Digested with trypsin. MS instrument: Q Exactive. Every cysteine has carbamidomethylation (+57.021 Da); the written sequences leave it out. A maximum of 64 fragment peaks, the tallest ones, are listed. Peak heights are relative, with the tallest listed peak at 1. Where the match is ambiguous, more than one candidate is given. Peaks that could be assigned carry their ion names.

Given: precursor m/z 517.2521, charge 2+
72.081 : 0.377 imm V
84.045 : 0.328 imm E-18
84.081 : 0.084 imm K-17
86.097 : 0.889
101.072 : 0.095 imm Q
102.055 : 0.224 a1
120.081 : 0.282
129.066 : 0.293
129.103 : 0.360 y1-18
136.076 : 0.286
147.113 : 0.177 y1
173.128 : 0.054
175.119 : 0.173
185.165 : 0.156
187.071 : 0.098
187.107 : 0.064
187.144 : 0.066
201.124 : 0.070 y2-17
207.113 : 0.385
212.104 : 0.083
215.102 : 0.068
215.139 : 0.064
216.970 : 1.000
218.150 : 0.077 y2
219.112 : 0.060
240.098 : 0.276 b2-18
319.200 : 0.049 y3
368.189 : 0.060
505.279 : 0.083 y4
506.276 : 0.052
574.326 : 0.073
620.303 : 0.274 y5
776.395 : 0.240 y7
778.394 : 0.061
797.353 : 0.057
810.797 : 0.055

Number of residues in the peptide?
Its length is 9 residues.

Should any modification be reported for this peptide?
The answer is no.

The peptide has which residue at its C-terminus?
K, that is, lysine.

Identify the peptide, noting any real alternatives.
EQGVDWTAK
Chance of being right: 0.99
Other possibilities: none close

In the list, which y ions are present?
y1, y2, y3, y4, y5 and y7.